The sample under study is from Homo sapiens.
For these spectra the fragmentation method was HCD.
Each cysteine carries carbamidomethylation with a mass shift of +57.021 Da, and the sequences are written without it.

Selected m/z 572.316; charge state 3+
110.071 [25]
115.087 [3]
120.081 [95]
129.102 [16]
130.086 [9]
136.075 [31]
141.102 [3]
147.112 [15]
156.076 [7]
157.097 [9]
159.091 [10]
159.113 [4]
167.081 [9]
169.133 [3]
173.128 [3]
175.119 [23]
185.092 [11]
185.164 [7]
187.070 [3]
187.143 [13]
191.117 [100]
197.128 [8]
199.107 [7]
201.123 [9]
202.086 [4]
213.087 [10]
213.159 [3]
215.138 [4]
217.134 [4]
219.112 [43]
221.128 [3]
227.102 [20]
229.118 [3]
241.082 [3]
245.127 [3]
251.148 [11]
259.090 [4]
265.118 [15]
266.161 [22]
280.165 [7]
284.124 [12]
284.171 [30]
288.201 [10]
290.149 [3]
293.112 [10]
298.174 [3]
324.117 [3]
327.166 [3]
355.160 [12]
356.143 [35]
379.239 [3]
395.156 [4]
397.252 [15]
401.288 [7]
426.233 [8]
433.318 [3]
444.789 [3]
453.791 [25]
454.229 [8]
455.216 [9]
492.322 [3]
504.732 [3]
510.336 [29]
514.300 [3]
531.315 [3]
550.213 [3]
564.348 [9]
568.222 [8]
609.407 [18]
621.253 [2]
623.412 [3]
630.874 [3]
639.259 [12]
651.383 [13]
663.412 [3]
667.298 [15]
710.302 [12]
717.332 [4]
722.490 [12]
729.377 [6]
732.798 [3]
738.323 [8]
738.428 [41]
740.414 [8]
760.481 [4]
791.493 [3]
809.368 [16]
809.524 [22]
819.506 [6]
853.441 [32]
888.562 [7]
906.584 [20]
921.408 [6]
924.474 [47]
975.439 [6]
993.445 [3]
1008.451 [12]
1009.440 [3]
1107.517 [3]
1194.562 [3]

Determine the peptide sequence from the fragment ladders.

Taking the precursor at m/z 572.316 with its charge of 3+, we get a neutral mass of 1713.926 Da.

y ladder, starting at 19.018 for water plus a proton, read from the C-terminus:
y1 147.112: +128.094 = K
y2 284.171: +137.059 = H
y3 397.252: +113.081 = L/I
y4 510.336: +113.084 = L/I
y5 609.407: +99.071 = V
y6 722.490: +113.083 = L/I
y7 809.524: +87.034 = S
y8 906.584: +97.060 = P
Gap between the last y ion and the whole peptide (MH+): 808.35 = an unread stretch

b series, read from the N-terminus, beginning at a proton (1.007):
b2 197.128: +196.121 = possibly P + V (order not shown)
b4 455.216: +258.088 = possibly E + E
b6 667.298: +212.082 = possibly D + P (order not shown)
b7 738.323: +71.025 = A
b8 809.368: +71.045 = A
b10 993.445: +184.077 = possibly P + S (order not shown)

So far the sequence reads {196.121}{258.088}{212.082}AAPSLVLLHK, with masses in place of the unread parts. L is written for L/I.

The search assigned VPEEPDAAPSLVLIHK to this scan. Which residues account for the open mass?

VP weighs 196.121, for the gap of 196.121.
EE weighs 258.085, for the gap of 258.088.
PD weighs 212.080, for the gap of 212.082.
The peptide's calculated mass is 1713.930 Da.

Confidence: 99%
Identified fragments:
- 147.112: y1
- 284.171: y2
- 397.252: y3
- 510.336: y4
- 609.407: y5
- 722.490: y6
- 809.524: y7
- 906.584: y8
- 453.791: y8++
- 630.874: y12++
- 197.128: b2
- 455.216: b4
- 667.298: b6
- 738.323: b7
- 809.368: b8
- 993.445: b10
- 129.102: y1-H2O
- 130.086: y1-NH3
- 266.161: y2-H2O
- 888.562: y8-H2O
- 444.789: y8-H2O++
- 975.439: b10-H2O
- 169.133: a2
- 298.174: a3
- 284.124: int. PDA
- 327.166: int. AAPS
- 355.160: int. PDAA
- 356.143: int. PEE
- 568.222: int. PEEPD
- 623.412: int. PSLVLI
- 639.259: int. PEEPDA
- 110.071: imm H